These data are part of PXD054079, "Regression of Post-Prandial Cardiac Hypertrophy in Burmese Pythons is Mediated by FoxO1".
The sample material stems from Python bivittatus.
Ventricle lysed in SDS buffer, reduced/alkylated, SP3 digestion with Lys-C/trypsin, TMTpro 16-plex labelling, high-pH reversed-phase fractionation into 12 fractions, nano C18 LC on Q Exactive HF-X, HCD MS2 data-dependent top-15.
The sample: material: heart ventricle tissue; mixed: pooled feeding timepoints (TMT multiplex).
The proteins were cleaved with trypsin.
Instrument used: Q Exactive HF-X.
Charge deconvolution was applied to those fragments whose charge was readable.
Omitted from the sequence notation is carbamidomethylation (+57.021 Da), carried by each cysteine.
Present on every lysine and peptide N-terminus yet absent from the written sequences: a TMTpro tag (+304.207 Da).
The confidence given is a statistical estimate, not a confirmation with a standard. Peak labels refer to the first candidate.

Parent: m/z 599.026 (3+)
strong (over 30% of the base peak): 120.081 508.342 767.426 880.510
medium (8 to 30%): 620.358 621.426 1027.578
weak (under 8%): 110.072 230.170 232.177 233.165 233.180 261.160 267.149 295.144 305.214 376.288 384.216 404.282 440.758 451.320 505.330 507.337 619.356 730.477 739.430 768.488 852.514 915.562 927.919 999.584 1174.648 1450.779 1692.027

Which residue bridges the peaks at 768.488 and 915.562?
They sit 147.074 apart, and that matches phenylalanine (F) (residue mass 147.068).

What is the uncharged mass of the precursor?
1794.056 Da, calculated as (m/z − 1.00728) × 3.

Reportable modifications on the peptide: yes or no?
No modification to report.

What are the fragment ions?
{"451.320": "y1 +K", "508.342": "y2 +G", "621.426": "y3 +L", "768.488": "y4 +F", "915.562": "y5 +F", "404.282": "b1 +V", "505.330": "b2 +T", "620.358": "b3 +D", "767.426": "b4 +F", "880.510": "b5 +L", "1027.578": "b6 +F", "1174.648": "b7 +F", "376.288": "a1", "739.430": "a4", "852.514": "a5", "999.584": "a6", "233.165": "int FL-CO", "261.160": "int FL", "267.149": "int FF-CO", "295.144": "int FF", "120.081": "Imm-F", "305.214": "tag ion"}

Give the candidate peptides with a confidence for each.
  VTDFLFFLGK (confident, 99%)

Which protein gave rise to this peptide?
Choline transporter-like protein (SLC44A2, A0A9F2QXX5), residues 603 to 612.

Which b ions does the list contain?
b1, b2, b3, b4, b5, b6 and b7.

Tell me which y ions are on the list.
y1, y2, y3, y4 and y5.

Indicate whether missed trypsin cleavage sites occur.
The peptide contains none.